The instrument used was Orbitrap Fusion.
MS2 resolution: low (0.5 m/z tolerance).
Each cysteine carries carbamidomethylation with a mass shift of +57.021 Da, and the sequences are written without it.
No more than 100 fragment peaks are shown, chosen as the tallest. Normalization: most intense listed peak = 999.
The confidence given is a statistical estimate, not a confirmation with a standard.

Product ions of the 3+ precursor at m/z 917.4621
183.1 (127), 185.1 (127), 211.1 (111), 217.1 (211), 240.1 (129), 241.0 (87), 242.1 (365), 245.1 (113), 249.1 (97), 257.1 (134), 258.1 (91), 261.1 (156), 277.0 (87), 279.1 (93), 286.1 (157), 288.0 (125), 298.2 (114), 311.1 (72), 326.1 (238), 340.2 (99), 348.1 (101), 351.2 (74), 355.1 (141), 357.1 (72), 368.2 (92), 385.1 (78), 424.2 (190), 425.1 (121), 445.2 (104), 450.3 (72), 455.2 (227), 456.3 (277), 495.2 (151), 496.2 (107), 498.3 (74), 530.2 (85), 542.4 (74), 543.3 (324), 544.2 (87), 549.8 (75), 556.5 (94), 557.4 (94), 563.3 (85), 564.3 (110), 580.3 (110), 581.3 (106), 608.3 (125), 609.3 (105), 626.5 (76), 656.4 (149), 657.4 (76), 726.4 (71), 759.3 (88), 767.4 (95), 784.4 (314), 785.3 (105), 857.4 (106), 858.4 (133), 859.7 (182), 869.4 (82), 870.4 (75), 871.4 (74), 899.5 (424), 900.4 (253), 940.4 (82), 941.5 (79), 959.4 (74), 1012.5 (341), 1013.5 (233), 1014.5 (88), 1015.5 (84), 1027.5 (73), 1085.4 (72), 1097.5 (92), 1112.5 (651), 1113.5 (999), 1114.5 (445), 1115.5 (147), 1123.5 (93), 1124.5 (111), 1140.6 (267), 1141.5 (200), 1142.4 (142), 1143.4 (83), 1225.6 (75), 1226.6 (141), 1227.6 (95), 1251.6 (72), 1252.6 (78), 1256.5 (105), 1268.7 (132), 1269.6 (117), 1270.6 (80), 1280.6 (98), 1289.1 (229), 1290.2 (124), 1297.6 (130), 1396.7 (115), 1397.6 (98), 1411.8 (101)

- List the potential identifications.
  {"DGLEDPLEDTGLVQQQLDQLSTIGR[Label:13C(6)15N(4)]": "99%"}

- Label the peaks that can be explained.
  185.1	y1
242.1	y2
286.1	b3
355.1	y3
450.3	y8^2+
456.3	y4
530.2	b5
543.3	y5
544.2	y5 isotope
656.4	y6
657.4	y6 isotope
767.4	y7-NH3
784.4	y7
785.3	y7 isotope
869.4	b8
899.5	y8
900.4	y8 isotope
1012.5	y9
1013.5	y9 isotope
1085.4	b10
1124.5	b11-H2O
1140.6	y10
1141.5	y10 isotope
1251.6	y11-NH3
1268.7	y11
1269.6	y11 isotope
1396.7	y12
1397.6	y12 isotope

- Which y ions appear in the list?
  y1, y2, y3, y4, y5, y6, y7, y8, y9, y10, y11 and y12.

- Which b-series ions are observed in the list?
  b3, b5, b8 and b10.

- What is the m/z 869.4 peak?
  m/z 869.4, ion b8, the first 8 residues (DGLEDPLE), charge 1+.